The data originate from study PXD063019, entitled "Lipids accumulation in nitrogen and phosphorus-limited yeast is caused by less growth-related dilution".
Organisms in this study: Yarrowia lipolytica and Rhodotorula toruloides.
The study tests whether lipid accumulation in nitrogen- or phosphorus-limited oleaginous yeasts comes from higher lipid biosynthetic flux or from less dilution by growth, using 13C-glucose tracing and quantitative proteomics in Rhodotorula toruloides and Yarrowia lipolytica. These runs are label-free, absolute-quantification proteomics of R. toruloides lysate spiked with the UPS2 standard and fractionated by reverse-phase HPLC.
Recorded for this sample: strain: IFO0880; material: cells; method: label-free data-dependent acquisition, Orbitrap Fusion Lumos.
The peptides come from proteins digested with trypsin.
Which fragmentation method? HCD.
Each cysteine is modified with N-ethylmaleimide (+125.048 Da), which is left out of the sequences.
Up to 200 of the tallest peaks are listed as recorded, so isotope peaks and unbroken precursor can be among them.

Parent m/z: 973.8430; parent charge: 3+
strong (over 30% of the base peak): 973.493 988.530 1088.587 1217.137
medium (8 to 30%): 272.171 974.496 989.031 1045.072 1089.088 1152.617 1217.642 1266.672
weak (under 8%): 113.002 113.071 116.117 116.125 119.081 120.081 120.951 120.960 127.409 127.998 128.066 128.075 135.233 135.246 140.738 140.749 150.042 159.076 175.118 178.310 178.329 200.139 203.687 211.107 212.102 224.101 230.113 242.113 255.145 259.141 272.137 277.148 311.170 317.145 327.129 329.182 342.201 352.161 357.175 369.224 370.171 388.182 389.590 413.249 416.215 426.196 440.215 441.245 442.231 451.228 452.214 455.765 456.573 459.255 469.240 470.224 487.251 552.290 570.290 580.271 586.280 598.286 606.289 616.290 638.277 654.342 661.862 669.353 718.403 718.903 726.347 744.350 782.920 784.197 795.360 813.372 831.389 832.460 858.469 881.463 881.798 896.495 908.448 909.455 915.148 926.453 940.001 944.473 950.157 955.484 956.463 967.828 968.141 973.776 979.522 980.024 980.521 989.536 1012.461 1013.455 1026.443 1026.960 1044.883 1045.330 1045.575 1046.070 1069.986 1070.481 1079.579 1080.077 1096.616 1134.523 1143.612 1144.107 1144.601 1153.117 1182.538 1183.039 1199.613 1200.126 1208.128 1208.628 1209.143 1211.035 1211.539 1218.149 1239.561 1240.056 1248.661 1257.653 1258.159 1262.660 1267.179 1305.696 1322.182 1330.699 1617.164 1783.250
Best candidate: ASTQVEQSLPSQVELPESVQVGTRPPR (99%)
Theoretical neutral mass: 2918.5098 Da
Error: -0.9 ppm
Measured neutral mass: 2918.507 Da
Ion assignments: 175.118: y1, 272.171: y2, 369.224: y3, 342.201: y6 2+, 455.765: y8 2+, 1096.616: y10, 661.862: y12 2+, 718.403: y13 2+, 782.920: y14 2+, 832.460: y15 2+, 896.495: y16 2+, 940.001: y17 2+, 988.530: y18 2+, 1045.072: y19 2+, 1088.587: y20 2+, 1152.617: y21 2+, 1217.137: y22 2+, 1266.672: y23 2+, 1330.699: y24 2+, 950.157: y26 3+, 159.076: b2, 388.182: b4, 487.251: b5, 616.290: b6, 744.350: b7, 831.389: b8, 944.473: b9, 255.145: y2-NH3, 128.075: y2-NH3 2+, 1305.696: y12-NH3, 979.522: y18-H2O 2+, 1143.612: y21-H2O 2+, 1144.107: y21-NH3 2+, 1208.128: y22-H2O 2+, 1258.159: y23-NH3 2+, 1322.182: y24-NH3 2+, 242.113: b3-H2O, 370.171: b4-H2O, 469.240: b5-H2O, 470.224: b5-NH3, 598.286: b6-H2O, 726.347: b7-H2O, 813.372: b8-H2O, 926.453: b9-H2O, 459.255: a5, 212.102: TQ-H2O internal, 230.113: TQ internal, 311.170: TQV-H2O internal, 317.145: STQ internal, 329.182: TQV internal, 357.175: QVE internal, 416.215: STQV internal, 654.342: PSQVEL internal, 718.903: y13 2+ iso1, 980.024: y18-H2O 2+ iso1, 980.521: y18-H2O 2+ iso2, 989.031: y18 2+ iso1, 989.536: y18 2+ iso2, 1045.575: y19 2+ iso1, 1046.070: y19 2+ iso2, 1089.088: y20 2+ iso1, 1144.601: y21-NH3 2+ iso1, 1153.117: y21 2+ iso1, 1208.628: y22-H2O 2+ iso1, 1217.642: y22 2+ iso1, 1218.149: y22 2+ iso2, 1267.179: y23 2+ iso1